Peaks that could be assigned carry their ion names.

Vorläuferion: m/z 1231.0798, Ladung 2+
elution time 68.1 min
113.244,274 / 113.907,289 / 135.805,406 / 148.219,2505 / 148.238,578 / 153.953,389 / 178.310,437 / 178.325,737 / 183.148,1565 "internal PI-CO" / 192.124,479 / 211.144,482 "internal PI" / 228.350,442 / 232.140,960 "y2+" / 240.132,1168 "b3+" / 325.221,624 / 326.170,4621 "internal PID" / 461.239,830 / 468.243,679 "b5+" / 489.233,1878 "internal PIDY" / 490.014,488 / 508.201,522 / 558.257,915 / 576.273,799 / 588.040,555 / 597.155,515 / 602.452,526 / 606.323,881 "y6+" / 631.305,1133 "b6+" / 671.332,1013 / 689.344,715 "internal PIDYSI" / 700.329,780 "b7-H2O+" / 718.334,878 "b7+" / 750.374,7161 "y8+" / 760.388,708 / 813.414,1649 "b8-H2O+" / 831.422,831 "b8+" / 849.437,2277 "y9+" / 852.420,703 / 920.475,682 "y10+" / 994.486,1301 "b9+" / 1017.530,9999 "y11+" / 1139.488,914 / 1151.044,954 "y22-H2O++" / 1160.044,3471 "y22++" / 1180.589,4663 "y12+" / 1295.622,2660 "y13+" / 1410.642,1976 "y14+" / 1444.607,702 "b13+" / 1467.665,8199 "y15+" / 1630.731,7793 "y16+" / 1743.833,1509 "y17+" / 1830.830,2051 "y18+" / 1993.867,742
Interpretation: AAPIDYSIYGDDYPAVGSSSSLGR [near certain]
Modifications: none
Chemical formula: C108H161N27O39
Precursor mass error: +0.2 ppm
Share of listed intensity explained: 82%
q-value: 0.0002
Protein: Chromatin modification-related protein (FGENESH: predicted gene_14.53, A0A0K3CPL6)
Residues: 215-238
Protein's organism: Rhodotorula toruloides
Order not fixed by the main ion series: I4-D5, G17-S18, S19-L22, G23-R24

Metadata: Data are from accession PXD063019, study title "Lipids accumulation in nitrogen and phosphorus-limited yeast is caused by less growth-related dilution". Species in the dataset: Yarrowia lipolytica and Rhodotorula toruloides. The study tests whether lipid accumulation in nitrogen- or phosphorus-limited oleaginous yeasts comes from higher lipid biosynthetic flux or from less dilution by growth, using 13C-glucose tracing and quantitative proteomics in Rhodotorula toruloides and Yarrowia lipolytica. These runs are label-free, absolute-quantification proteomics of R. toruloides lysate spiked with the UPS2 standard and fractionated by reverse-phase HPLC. Conditions of this sample: strain: IFO0880; material: cells; method: label-free data-dependent acquisition, Orbitrap Fusion Lumos. The digesting enzyme was trypsin. Fragmentation was carried out by HCD.